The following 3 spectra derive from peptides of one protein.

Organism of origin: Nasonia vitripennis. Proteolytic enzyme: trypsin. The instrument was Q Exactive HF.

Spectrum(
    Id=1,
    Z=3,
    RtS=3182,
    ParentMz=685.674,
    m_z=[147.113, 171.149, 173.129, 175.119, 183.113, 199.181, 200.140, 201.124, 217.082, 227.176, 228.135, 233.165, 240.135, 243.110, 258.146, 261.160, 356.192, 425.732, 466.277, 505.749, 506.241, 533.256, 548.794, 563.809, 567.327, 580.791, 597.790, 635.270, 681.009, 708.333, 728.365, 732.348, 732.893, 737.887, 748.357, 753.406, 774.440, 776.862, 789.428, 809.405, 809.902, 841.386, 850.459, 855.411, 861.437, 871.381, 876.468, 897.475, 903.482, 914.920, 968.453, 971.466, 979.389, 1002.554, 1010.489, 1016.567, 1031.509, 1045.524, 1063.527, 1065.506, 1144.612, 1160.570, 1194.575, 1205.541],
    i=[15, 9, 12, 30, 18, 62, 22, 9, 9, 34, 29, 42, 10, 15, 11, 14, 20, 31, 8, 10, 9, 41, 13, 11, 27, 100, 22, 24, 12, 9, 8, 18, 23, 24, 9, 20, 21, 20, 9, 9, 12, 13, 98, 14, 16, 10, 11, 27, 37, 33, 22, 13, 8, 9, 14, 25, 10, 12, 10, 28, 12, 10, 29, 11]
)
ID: ILFEKDDPSC(+57.02)PWTYKR - 99%
Matched peaks: y1 175.119, a2 199.181, b2 227.176, y6^2 425.732, y3 466.277, y7^2 505.749, y4 567.327, y9^2 597.790, y5 753.406, y12^2 776.862, y13^2 841.386, y6 850.459, b7 861.437, y14^2 914.920, y15^2 971.466, y7 1010.489, b9 1045.524, y9 1194.575, b10 1205.541

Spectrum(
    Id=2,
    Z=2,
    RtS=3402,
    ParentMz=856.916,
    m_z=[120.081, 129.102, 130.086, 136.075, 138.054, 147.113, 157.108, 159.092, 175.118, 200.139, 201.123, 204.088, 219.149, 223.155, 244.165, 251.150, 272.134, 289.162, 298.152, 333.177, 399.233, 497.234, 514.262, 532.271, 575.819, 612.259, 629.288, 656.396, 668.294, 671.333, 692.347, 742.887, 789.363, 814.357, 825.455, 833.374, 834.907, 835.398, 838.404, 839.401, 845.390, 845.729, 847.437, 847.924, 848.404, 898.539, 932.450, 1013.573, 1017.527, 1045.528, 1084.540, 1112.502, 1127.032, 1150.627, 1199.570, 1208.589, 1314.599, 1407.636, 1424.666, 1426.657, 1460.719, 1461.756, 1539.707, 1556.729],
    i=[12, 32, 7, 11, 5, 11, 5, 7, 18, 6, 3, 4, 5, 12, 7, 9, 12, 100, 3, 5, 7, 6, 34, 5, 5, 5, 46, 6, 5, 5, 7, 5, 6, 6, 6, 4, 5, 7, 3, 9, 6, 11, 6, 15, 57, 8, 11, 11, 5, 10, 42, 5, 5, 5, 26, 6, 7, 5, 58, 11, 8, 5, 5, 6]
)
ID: RIEDDGFVIYTDNR - 99%
Matched peaks: imm(F) 120.081, imm(Y) 136.075, y1-H2O 157.108, y1 175.118, y2-NH3 272.134, y2 289.162, b3 399.233, b4-NH3 497.234, b4 514.262, b5-NH3 612.259, b5 629.288, y5 668.294, b7 833.374, parent-NH3^2 848.404, b8 932.450, b9 1045.528, y9 1084.540, y10 1199.570, b10 1208.589, y11 1314.599, b12-NH3 1407.636, b12 1424.666, y13-NH3 1539.707, y13 1556.729

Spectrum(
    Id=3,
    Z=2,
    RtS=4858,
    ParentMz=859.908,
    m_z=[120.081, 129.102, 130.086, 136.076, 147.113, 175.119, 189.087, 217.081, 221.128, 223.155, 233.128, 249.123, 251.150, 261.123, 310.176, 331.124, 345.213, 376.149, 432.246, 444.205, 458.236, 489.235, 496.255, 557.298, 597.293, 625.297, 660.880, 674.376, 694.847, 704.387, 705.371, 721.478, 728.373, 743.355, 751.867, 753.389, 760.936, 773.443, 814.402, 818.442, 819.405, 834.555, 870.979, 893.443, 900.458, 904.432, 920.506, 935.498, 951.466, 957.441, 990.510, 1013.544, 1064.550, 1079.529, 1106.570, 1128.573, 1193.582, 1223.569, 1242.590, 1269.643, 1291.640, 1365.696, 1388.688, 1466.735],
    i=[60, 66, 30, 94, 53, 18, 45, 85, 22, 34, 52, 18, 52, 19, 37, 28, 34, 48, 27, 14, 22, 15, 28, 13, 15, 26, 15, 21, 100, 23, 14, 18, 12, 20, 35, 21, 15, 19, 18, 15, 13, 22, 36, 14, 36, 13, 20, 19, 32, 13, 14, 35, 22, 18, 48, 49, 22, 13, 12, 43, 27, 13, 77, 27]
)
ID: SENPYDLFKEWYK - 99%
Matched peaks: imm(F) 120.081, y1-H2O 129.102, y1-NH3 130.086, imm(Y) 136.076, y1 147.113, a2 189.087, b2 217.081, PY-CO internal 233.128, PY internal 261.123, y2 310.176, b3 331.124, PYD internal 376.149, PYDL internal 489.235, y3 496.255, y4 625.297, y10^2 694.847, y11-NH3^2 743.355, y11^2 751.867, y5 753.389, y6 900.458, y7 1013.544, y8 1128.573, y9 1291.640, y10 1388.688

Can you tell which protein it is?
pyridoxal 5'-phosphate synthase (100678935, A0A7M7QIQ2).

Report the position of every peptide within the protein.
SENPYDLFKEWYK (18-30), RIEDDGFVIYTDNR (63-76), ILFEKDDPSCPWTYKR (200-215).

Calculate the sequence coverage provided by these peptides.
The covered part amounts to 43 of 218 residues (20%).